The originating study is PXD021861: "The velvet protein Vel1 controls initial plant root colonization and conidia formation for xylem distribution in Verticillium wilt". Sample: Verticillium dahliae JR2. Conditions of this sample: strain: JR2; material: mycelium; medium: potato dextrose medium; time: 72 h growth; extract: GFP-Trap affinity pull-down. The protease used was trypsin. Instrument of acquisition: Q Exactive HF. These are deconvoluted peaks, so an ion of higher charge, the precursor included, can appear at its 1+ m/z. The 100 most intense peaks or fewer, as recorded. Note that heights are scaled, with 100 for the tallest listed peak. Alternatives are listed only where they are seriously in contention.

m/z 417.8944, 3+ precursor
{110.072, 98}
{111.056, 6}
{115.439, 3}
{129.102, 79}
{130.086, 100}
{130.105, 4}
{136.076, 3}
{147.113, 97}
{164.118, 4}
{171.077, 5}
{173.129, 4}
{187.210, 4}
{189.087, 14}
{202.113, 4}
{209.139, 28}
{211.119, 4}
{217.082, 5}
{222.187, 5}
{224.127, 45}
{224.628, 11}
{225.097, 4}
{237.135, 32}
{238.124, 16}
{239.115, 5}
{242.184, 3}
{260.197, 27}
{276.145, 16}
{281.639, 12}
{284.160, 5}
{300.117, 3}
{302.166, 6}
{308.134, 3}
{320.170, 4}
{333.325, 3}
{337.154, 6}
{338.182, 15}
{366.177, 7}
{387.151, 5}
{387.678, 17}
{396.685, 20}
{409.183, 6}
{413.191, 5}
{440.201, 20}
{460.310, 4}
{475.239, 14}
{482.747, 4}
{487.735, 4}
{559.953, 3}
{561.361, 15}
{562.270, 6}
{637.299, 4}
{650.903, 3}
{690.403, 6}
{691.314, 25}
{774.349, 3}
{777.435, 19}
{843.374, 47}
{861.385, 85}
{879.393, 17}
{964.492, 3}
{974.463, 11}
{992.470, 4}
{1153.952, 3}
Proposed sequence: HVTHSETSLIK
Probability correct: 99%
Could also be: none close
Mods: none
Calculated monoisotopic mass: 1250.6619 Da
Matched intensity: 79%
Bond coverage: 9 of 10
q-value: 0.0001
Order not fixed by the main ion series: H1-V2
Peak labels: 110.072 = Imm-H; 129.102 = y1-18; 130.086 = y1-17; 130.105 = y1-18 13C; 147.113 = y1; 171.077 = TS-18 internal; 189.087 = TS internal; 209.139 = a2; 211.119 = TH-28 internal; 217.082 = SE internal; 225.097 = HS internal; 237.135 = b2; 238.124 = b4(2+); 239.115 = TH internal; 242.184 = y2-18; 260.197 = y2; 281.639 = b5(2+); 320.170 = b3-18; 337.154 = b6-18(2+); 338.182 = b3; 387.678 = b7-18(2+); 396.685 = b7(2+); 440.201 = b8(2+); 460.310 = y4; 475.239 = b4; 487.735 = b9-18(2+); 561.361 = y5; 562.270 = b5; 690.403 = y6; 691.314 = b6; 774.349 = b7-18; 777.435 = y7; 861.385 = b8-18; 879.393 = b8; 974.463 = b9-18; 992.470 = b9